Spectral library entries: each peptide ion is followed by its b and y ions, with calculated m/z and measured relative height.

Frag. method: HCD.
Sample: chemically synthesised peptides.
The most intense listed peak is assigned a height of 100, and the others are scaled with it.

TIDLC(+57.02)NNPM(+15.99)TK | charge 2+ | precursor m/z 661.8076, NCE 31
Mz = 147.113, intensity = 87, annotation = y1
Mz = 215.139, intensity = 73, annotation = b2
Mz = 248.160, intensity = 5, annotation = y2
Mz = 330.166, intensity = 100, annotation = b3
Mz = 395.196, intensity = 6, annotation = y3
Mz = 440.686, intensity = 4, annotation = y7^2
Mz = 443.250, intensity = 13, annotation = b4
Mz = 492.249, intensity = 62, annotation = y4
Mz = 606.292, intensity = 22, annotation = y5
Mz = 720.334, intensity = 32, annotation = y6
Mz = 993.449, intensity = 6, annotation = y8

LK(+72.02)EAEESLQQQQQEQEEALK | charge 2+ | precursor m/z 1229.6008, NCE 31
Mz = 147.113, intensity = 4, annotation = y1
Mz = 314.207, intensity = 3, annotation = b2
Mz = 331.234, intensity = 3, annotation = y3
Mz = 443.250, intensity = 4, annotation = b3
Mz = 460.277, intensity = 1, annotation = y4
Mz = 514.287, intensity = 1, annotation = b4
Mz = 589.319, intensity = 2, annotation = y5
Mz = 717.378, intensity = 2, annotation = y6
Mz = 772.372, intensity = 1, annotation = b6
Mz = 846.420, intensity = 2, annotation = y7
Mz = 859.404, intensity = 3, annotation = b7
Mz = 972.488, intensity = 1, annotation = b8
Mz = 1100.547, intensity = 1, annotation = b9
Mz = 1102.537, intensity = 1, annotation = y9
Mz = 1228.606, intensity = 1, annotation = b10
Mz = 1230.596, intensity = 100, annotation = y10
Mz = 1358.655, intensity = 1, annotation = y11
Mz = 1484.723, intensity = 1, annotation = b12
Mz = 1486.713, intensity = 1, annotation = y12
Mz = 1686.829, intensity = 1, annotation = y14

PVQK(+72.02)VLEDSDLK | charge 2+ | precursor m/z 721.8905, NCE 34
Mz = 147.113, intensity = 37, annotation = y1
Mz = 197.128, intensity = 49, annotation = b2
Mz = 260.197, intensity = 62, annotation = y2
Mz = 325.187, intensity = 67, annotation = b3
Mz = 375.224, intensity = 8, annotation = y3
Mz = 462.256, intensity = 40, annotation = y4
Mz = 525.303, intensity = 59, annotation = b4
Mz = 577.283, intensity = 35, annotation = y5
Mz = 623.830, intensity = 8, annotation = y10^2
Mz = 624.372, intensity = 34, annotation = b5
Mz = 706.325, intensity = 44, annotation = y6
Mz = 737.456, intensity = 13, annotation = b6
Mz = 819.409, intensity = 100, annotation = y7
Mz = 866.498, intensity = 4, annotation = b7
Mz = 918.478, intensity = 88, annotation = y8
Mz = 981.525, intensity = 5, annotation = b8
Mz = 1118.594, intensity = 66, annotation = y9
Mz = 1183.584, intensity = 10, annotation = b10
Mz = 1246.652, intensity = 42, annotation = y10
Mz = 1345.721, intensity = 19, annotation = y11

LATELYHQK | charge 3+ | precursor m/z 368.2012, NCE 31
Mz = 147.113, intensity = 31, annotation = y1
Mz = 185.128, intensity = 39, annotation = b2
Mz = 206.619, intensity = 3, annotation = y3^2
Mz = 275.171, intensity = 29, annotation = y2
Mz = 286.176, intensity = 1, annotation = b3
Mz = 288.150, intensity = 4, annotation = y4^2
Mz = 344.692, intensity = 15, annotation = y5^2
Mz = 409.214, intensity = 23, annotation = y6^2
Mz = 412.230, intensity = 57, annotation = y3
Mz = 415.219, intensity = 11, annotation = b4
Mz = 459.738, intensity = 80, annotation = y7^2
Mz = 478.745, intensity = 1, annotation = b8^2
Mz = 495.256, intensity = 36, annotation = y8^2
Mz = 575.294, intensity = 70, annotation = y4
Mz = 688.378, intensity = 100, annotation = y5
Mz = 817.420, intensity = 49, annotation = y6
Mz = 918.468, intensity = 4, annotation = y7

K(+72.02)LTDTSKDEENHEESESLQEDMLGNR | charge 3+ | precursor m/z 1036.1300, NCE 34
Mz = 175.119, intensity = 86, annotation = y1
Mz = 289.162, intensity = 28, annotation = y2
Mz = 314.207, intensity = 92, annotation = b2
Mz = 346.183, intensity = 51, annotation = y3
Mz = 415.255, intensity = 53, annotation = b3
Mz = 459.267, intensity = 31, annotation = y4
Mz = 590.308, intensity = 98, annotation = y5
Mz = 705.335, intensity = 73, annotation = y6
Mz = 800.360, intensity = 33, annotation = b13^2
Mz = 834.377, intensity = 89, annotation = y7
Mz = 962.436, intensity = 76, annotation = y8
Mz = 1162.552, intensity = 100, annotation = y10
Mz = 1238.530, intensity = 30, annotation = y21^2
Mz = 1289.054, intensity = 27, annotation = y22^2
Mz = 1291.595, intensity = 44, annotation = y11
Mz = 1333.612, intensity = 30, annotation = b11
Mz = 1378.627, intensity = 70, annotation = y12
Mz = 1397.091, intensity = 53, annotation = y24^2
Mz = 1507.669, intensity = 64, annotation = y13
Mz = 1636.712, intensity = 54, annotation = y14

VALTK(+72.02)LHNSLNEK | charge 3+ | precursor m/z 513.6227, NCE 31
Mz = 147.113, intensity = 81, annotation = y1
Mz = 171.113, intensity = 100, annotation = b2
Mz = 252.145, intensity = 17, annotation = y4^2
Mz = 276.155, intensity = 11, annotation = y2
Mz = 284.197, intensity = 22, annotation = b3
Mz = 385.245, intensity = 18, annotation = b4
Mz = 390.198, intensity = 14, annotation = y3
Mz = 503.282, intensity = 5, annotation = y4
Mz = 577.812, intensity = 21, annotation = y9^2
Mz = 590.314, intensity = 16, annotation = y5
Mz = 628.336, intensity = 59, annotation = y10^2
Mz = 632.356, intensity = 4, annotation = b11^2
Mz = 684.878, intensity = 57, annotation = y11^2
Mz = 704.357, intensity = 54, annotation = y6
Mz = 720.396, intensity = 17, annotation = y12^2
Mz = 841.416, intensity = 40, annotation = y7
Mz = 954.500, intensity = 18, annotation = y8
Mz = 1154.616, intensity = 7, annotation = y9
Mz = 1255.664, intensity = 2, annotation = y10

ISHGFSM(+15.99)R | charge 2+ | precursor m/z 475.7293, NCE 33
Mz = 175.119, intensity = 31, annotation = y1
Mz = 201.123, intensity = 1, annotation = b2
Mz = 322.154, intensity = 1, annotation = y2
Mz = 338.182, intensity = 3, annotation = b3
Mz = 388.673, intensity = 6, annotation = b7^2
Mz = 395.204, intensity = 19, annotation = b4
Mz = 409.186, intensity = 6, annotation = y3
Mz = 419.187, intensity = 1, annotation = y7^2
Mz = 542.272, intensity = 100, annotation = b5
Mz = 556.255, intensity = 1, annotation = y4
Mz = 613.276, intensity = 1, annotation = y5
Mz = 776.340, intensity = 1, annotation = b7
Mz = 837.367, intensity = 1, annotation = y7

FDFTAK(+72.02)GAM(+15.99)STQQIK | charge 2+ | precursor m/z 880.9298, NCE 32
Mz = 147.113, intensity = 41, annotation = y1
Mz = 260.197, intensity = 13, annotation = y2
Mz = 263.103, intensity = 27, annotation = b2
Mz = 388.255, intensity = 3, annotation = y3
Mz = 410.171, intensity = 26, annotation = b3
Mz = 511.219, intensity = 12, annotation = b4
Mz = 516.314, intensity = 14, annotation = y4
Mz = 582.256, intensity = 4, annotation = b5
Mz = 617.362, intensity = 7, annotation = y5
Mz = 676.348, intensity = 5, annotation = y12^2
Mz = 704.394, intensity = 22, annotation = y6
Mz = 782.372, intensity = 8, annotation = b6
Mz = 851.429, intensity = 29, annotation = y7
Mz = 910.430, intensity = 25, annotation = b8
Mz = 922.466, intensity = 20, annotation = y8
Mz = 979.488, intensity = 100, annotation = y9
Mz = 1144.498, intensity = 3, annotation = b10
Mz = 1179.604, intensity = 40, annotation = y10
Mz = 1351.689, intensity = 3, annotation = y12